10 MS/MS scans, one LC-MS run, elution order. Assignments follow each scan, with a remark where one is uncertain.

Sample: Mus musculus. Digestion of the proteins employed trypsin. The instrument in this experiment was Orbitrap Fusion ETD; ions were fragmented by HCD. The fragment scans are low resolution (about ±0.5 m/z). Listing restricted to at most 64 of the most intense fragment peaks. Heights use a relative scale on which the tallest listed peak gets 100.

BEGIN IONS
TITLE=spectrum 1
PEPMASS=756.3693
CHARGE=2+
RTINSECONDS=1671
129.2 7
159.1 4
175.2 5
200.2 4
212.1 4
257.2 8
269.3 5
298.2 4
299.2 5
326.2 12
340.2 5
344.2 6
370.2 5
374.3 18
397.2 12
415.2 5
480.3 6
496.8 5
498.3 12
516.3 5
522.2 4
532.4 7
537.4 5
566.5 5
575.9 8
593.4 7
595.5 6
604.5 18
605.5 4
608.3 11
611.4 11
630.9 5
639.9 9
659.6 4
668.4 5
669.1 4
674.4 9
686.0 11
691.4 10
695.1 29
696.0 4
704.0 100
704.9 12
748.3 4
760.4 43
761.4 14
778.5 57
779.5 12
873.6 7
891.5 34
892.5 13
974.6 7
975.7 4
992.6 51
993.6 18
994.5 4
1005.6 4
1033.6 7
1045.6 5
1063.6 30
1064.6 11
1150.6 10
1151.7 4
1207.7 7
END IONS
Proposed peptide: AGAGSATLSM(cam)AYAGAR
Conf.: 0.70
Neutral mass: 1510.724 Da
Annotation:
* 129.2 = b2
* 175.2 = y1
* 200.2 = b3
* 257.2 = b4
* 326.2 = b5-H2O
* 344.2 = b5
* 374.3 = y4
* 397.2 = b6-H2O
* 415.2 = b6
* 498.3 = b7-H2O
* 516.3 = b7
* 537.4 = y5
* 608.3 = y6
* 611.4 = b8-H2O
* 778.5 = y7-H2O
* 779.5 = y7-H2O iso1
* 1150.6 = y11-H2O

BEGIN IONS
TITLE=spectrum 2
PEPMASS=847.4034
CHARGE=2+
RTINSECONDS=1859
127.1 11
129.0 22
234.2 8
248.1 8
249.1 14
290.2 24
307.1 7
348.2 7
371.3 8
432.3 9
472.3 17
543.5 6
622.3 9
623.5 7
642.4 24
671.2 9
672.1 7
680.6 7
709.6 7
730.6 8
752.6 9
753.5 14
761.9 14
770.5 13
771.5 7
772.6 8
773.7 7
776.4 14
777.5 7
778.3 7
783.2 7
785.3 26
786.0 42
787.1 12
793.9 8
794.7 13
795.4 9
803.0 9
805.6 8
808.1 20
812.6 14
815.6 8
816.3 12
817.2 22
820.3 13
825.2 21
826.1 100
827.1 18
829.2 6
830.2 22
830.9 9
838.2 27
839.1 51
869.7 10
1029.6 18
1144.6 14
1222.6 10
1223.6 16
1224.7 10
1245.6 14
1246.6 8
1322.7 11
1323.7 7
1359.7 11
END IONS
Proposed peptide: (carb)-KYNTDC(cam)VQGLTHSK
Conf.: 0.25
Close rivals: K(carb)YNTDC(cam)VQGLTHSK (prob. 0.15)
Neutral mass: 1692.792 Da
Annotation (first sequence):
* 234.2 = y2
* 307.1 = a2
* 371.3 = y3
* 432.3 = b3-NH3
* 472.3 = y4
* 623.5 = y11²⁺
* 642.4 = y6
* 680.6 = y12²⁺
* 761.9 = y13²⁺
* 770.5 = y7
* 771.5 = y7 iso1
* 869.7 = y8
* 1029.6 = y9
* 1144.6 = y10
* 1222.6 = b10
* 1245.6 = y11
* 1246.6 = y11 iso1
* 1323.7 = b11
* 1359.7 = y12

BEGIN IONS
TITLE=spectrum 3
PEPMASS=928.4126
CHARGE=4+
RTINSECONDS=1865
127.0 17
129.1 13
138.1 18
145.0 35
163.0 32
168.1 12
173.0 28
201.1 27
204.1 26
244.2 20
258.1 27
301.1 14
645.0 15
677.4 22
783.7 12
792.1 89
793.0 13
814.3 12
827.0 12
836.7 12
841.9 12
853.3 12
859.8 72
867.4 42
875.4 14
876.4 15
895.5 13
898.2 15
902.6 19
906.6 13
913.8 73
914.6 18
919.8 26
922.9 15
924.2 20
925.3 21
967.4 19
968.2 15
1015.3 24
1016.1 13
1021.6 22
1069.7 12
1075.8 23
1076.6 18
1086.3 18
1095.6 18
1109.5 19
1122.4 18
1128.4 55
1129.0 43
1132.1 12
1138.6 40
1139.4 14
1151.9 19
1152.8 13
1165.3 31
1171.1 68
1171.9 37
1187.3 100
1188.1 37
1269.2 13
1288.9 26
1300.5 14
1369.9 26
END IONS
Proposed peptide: AEGAGTEEEGT(ph)PKESEPQAAADATEVKESTEEKPK
Conf.: 0.35
Close rivals: AEGAGT(ph)EEEGTPKESEPQAAADATEVKESTEEKPK (prob. 0.15); AEGAGTEEEGTPKES(ph)EPQAAADATEVKESTEEKPK (prob. 0.05)
Neutral mass: 3709.621 Da
Annotation (first sequence):
* 129.1 = y1-H2O
* 173.0 = a2
* 201.1 = b2
* 244.2 = y2
* 258.1 = b3
* 645.0 = y18³⁺
* 677.4 = y19³⁺
* 792.1 = y22³⁺
* 867.4 = y24³⁺
* 902.6 = y17²⁺
* 924.2 = parent-H2O⁴⁺
* 1015.3 = y19²⁺
* 1069.7 = b22-H3PO4²⁺ or y29-H2O³⁺
* 1075.8 = y9 or y29³⁺
* 1109.5 = b22-H2O²⁺ or y30³⁺
* 1128.4 = y31³⁺
* 1138.6 = y33-H3PO4³⁺
* 1171.1 = y33³⁺
* 1187.3 = y22²⁺
* 1269.2 = b25²⁺
* 1300.5 = y24²⁺

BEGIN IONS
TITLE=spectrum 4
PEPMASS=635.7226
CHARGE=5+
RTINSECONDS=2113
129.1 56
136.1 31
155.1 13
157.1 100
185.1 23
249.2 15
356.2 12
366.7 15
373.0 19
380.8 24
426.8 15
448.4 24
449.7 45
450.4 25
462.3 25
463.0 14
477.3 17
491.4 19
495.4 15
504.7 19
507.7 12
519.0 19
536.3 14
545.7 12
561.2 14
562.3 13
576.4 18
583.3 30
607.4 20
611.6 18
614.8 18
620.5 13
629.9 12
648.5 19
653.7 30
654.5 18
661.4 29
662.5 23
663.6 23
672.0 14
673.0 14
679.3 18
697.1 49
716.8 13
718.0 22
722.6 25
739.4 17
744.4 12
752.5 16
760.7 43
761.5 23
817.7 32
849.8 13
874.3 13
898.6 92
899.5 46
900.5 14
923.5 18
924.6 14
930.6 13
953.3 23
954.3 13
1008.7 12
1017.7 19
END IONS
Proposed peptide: no confident match
Neutral mass: 3173.577 Da

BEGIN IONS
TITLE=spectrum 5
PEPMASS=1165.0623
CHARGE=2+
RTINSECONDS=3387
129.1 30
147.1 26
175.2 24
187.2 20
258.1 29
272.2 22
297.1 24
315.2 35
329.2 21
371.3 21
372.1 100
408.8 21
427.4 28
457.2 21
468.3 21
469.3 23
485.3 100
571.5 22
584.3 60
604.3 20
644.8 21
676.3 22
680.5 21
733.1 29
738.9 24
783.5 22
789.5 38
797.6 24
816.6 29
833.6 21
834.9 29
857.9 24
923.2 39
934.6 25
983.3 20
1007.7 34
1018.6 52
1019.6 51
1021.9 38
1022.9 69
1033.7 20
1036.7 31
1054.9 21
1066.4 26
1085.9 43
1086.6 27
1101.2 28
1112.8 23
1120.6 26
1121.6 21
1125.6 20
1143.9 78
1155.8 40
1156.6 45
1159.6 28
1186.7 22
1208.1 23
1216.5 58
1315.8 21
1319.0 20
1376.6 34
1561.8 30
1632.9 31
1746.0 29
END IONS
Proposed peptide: (carb)-DVGGIVLANAC(cam)GPC(cam)IGQWDRK
Conf.: 0.85
Precursor mass error: -0.1 ppm; Neutral mass: 2328.110 Da
Annotation:
* 129.1 = y1-H2O
* 147.1 = y1
* 258.1 = b2
* 297.1 = b3-H2O
* 315.2 = b3
* 372.1 = b4
* 457.2 = a5
* 485.3 = b5
* 584.3 = b6
* 604.3 = y4
* 789.5 = y6
* 923.2 = y16²⁺
* 1036.7 = y19²⁺
* 1155.8 = parent-H2O²⁺
* 1159.6 = y9
* 1216.5 = y10
* 1376.6 = y11
* 1561.8 = y13
* 1632.9 = y14
* 1746.0 = y15

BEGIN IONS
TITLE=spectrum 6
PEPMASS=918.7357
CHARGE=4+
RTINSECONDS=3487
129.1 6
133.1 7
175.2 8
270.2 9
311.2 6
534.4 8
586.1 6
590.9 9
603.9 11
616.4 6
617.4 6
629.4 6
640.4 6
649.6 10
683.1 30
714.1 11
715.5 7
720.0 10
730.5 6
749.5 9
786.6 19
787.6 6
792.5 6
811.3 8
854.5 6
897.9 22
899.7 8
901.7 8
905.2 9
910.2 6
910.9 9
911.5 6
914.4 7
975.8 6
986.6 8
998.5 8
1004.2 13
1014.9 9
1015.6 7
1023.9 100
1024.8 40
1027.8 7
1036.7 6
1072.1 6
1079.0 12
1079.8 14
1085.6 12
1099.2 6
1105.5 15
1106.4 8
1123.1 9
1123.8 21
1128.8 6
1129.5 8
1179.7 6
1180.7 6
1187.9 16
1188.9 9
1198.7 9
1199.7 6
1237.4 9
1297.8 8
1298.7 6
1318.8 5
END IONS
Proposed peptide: SSLATMAHAQSLVEAQPN(deam)VDKLVEDHLAVQSLIR
Conf.: 0.45
Close rivals: SSLATMAHAQSLVEAQPNVDKLVEDHLAVQSLIR picked at isotope +1 (prob. 0.30); SSLATMAHAQSLVEAQ(deam)PNVDKLVEDHLAVQSLIR (prob. 0.10)
Neutral mass: 3670.914 Da
Annotation (first sequence):
* 270.2 = b3-H2O or y2-H2O
* 616.4 = y5
* 649.6 = b13²⁺
* 714.1 = b14²⁺
* 715.5 = y6
* 749.5 = b15²⁺ or y20³⁺
* 786.6 = y7
* 787.6 = y7 iso1
* 811.3 = y14²⁺
* 899.7 = y8
* 910.9 = b18-H2O²⁺ or b18-NH3²⁺
* 914.4 = parent-H2O⁴⁺
* 975.8 = y17²⁺
* 998.5 = b10
* 1023.9 = y18²⁺
* 1036.7 = y9
* 1085.6 = b11
* 1105.5 = y30³⁺
* 1123.8 = y20²⁺
* 1187.9 = b23-H2O²⁺ or y21²⁺
* 1198.7 = b12
* 1199.7 = b12 iso1
* 1297.8 = b13
* 1298.7 = b13 iso1
* 1318.8 = b25²⁺

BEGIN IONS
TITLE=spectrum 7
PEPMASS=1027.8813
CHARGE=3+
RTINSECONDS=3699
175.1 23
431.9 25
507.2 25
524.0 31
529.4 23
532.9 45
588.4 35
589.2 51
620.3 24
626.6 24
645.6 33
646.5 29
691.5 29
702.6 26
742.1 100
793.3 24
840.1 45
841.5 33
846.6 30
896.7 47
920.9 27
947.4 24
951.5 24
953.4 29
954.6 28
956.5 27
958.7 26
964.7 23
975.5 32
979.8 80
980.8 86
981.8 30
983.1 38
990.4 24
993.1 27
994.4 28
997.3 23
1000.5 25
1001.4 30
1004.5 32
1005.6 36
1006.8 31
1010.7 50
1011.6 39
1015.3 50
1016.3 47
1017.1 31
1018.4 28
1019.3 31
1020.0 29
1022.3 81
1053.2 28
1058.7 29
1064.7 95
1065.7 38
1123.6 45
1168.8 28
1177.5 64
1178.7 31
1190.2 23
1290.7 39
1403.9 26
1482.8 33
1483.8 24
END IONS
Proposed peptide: H(cam)IAQLAGNSDLILPVPAFNVINGGSHAGNK
Conf.: 0.30
Neutral mass: 3080.622 Da
Annotation:
* 431.9 = b8²⁺
* 507.2 = b4
* 532.9 = b10²⁺
* 691.5 = b6
* 702.6 = b13²⁺
* 742.1 = y15²⁺
* 840.1 = y17²⁺
* 841.5 = y9
* 896.7 = y18²⁺
* 953.4 = y19²⁺
* 954.6 = y10
* 1015.3 = b19²⁺
* 1022.3 = parent-H2O³⁺
* 1064.7 = b20²⁺ or b10
* 1290.7 = b12
* 1403.9 = b13
* 1482.8 = y15

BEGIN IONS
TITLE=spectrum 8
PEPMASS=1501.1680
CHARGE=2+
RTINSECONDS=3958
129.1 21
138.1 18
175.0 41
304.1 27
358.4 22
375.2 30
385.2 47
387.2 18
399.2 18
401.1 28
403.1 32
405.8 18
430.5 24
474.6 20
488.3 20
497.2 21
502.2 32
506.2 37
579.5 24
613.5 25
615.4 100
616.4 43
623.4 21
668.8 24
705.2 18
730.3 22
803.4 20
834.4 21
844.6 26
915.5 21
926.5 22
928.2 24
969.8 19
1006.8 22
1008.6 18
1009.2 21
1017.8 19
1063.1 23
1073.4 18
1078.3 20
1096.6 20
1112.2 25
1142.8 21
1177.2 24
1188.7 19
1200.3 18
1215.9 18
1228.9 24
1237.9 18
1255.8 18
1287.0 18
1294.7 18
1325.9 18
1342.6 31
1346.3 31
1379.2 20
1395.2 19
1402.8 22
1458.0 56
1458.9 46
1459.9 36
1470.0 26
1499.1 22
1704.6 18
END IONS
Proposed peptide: SDFEEN(deam)GSMDNVC(cam)LFLNLANDPTIER
Conf.: 0.35
Close rivals: SDFEENGSMDNVC(cam)LFLNLANDPTIER picked at isotope +1 (prob. 0.20); SDFEENGSMDN(deam)VC(cam)LFLNLANDPTIER (prob. 0.15)
Neutral mass: 3000.321 Da
Annotation (first sequence):
* 175.0 = y1 or a2
* 304.1 = y2
* 615.4 = y5
* 616.4 = y5 iso1
* 705.2 = b6-H2O
* 730.3 = y6
* 844.6 = y7
* 915.5 = y8
* 1142.8 = y10
* 1188.7 = y21-H2O²⁺
* 1255.8 = y11
* 1402.8 = y12
* 1458.0 = y25²⁺

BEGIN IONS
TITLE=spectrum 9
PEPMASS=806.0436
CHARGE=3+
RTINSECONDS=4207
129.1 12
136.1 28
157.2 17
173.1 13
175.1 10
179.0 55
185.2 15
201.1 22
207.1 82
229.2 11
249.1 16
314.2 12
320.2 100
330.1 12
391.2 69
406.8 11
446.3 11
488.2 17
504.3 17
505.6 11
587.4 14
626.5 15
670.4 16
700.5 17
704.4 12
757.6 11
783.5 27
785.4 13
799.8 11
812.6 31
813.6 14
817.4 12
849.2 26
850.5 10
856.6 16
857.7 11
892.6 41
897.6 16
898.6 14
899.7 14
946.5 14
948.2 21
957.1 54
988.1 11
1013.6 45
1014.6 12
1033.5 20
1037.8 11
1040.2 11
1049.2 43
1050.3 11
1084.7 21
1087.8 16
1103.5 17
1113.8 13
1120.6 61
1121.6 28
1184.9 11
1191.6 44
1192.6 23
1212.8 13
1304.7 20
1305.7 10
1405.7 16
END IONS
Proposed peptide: (carb)-YLALESMC(cam)TLASSEFSHEAVK
Conf.: 0.85
Precursor mass error: +0.1 ppm; Neutral mass: 2415.109 Da
Annotation:
* 129.1 = y1-H2O
* 136.1 = immonium Y
* 179.0 = a1
* 207.1 = b1
* 229.2 = y2-NH3
* 320.2 = b2
* 391.2 = b3
* 446.3 = y4
* 504.3 = b4
* 587.4 = y11-H2O²⁺
* 670.4 = y6
* 783.5 = y14²⁺
* 817.4 = y7
* 849.2 = y15²⁺
* 892.6 = y16²⁺
* 946.5 = y8
* 957.1 = y17²⁺
* 1013.6 = y18²⁺
* 1033.5 = y9
* 1040.2 = y19-H2O²⁺
* 1049.2 = y19²⁺
* 1103.5 = y10-NH3
* 1120.6 = y10
* 1121.6 = y10 iso1
* 1191.6 = y11
* 1192.6 = y11 iso1
* 1304.7 = y12
* 1305.7 = y12 iso1
* 1405.7 = y13

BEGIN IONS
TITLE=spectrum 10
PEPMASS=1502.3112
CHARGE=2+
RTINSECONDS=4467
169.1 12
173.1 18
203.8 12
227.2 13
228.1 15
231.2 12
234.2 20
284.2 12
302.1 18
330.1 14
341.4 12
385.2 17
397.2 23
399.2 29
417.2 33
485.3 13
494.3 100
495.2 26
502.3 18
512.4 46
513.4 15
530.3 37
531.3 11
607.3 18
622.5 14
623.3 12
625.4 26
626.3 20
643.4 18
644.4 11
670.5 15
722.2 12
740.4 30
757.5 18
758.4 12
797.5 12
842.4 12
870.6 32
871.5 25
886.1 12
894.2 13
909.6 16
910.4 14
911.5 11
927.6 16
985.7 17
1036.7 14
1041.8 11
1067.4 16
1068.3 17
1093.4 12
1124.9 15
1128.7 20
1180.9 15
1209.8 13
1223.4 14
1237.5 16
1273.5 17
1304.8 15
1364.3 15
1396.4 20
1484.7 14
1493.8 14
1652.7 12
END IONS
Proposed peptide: SITDIINIGIGGSDLGPLMVTEALKPYSK picked at isotope +1
Conf.: 0.65
Close rivals: SITDIIN(deam)IGIGGSDLGPLMVTEALKPYSK (prob. 0.25)
Neutral mass: 3002.608 Da (M+1 peak)
Annotation (first sequence):
* 173.1 = a2
* 234.2 = y2
* 284.2 = b3-H2O
* 302.1 = b3
* 397.2 = y3
* 399.2 = b4-H2O
* 417.2 = b4
* 494.3 = y4
* 495.2 = y4 iso1
* 502.3 = a5
* 512.4 = b5-H2O
* 513.4 = b5-H2O iso1
* 530.3 = b5
* 531.3 = b5 iso1
* 622.5 = y5
* 625.4 = b6-H2O
* 643.4 = b6
* 740.4 = b7-NH3
* 757.5 = b7
* 758.4 = b7 iso1
* 842.4 = a8
* 870.6 = b8
* 909.6 = b9-H2O
* 927.6 = b9
* 1036.7 = y9
* 1067.4 = y21²⁺
* 1180.9 = y23²⁺